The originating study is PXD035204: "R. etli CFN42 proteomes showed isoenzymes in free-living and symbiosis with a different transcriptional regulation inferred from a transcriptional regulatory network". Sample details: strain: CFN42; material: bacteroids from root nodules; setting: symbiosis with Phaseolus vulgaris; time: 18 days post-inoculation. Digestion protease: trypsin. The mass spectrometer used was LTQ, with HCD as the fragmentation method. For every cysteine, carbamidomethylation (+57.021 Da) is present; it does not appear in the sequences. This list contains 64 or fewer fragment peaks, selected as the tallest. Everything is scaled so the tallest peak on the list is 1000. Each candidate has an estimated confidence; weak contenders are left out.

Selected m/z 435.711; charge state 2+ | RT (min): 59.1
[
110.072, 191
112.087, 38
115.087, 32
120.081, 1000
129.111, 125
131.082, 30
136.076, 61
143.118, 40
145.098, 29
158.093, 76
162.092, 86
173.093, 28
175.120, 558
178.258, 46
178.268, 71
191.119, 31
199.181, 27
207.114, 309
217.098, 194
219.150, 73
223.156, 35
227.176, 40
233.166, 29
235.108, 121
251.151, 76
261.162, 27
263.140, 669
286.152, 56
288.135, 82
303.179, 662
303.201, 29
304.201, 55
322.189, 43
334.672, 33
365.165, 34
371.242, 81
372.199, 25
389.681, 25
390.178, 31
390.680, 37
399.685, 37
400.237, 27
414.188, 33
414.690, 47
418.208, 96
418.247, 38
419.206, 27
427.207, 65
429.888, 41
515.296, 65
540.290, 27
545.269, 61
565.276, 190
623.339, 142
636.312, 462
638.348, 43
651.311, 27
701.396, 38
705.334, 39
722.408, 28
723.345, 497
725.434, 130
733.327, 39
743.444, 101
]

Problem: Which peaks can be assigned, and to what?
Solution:
175.120 → y1+ +R
303.179 → y2+ +Q
418.208 → y3+ +D
565.276 → y4+ +F
636.312 → y5+ +A
723.345 → y6+ +S
235.108 → b2+ +FS
158.093 → y1-NH3+
286.152 → y2-NH3+
705.334 → y6-H2O+
217.098 → b2-H2O+
288.135 → b3-H2O+
207.114 → a2+
112.087 → Imm-R-NH3
120.081 → Imm-F

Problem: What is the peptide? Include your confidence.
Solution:
1) FSAFDQR | confident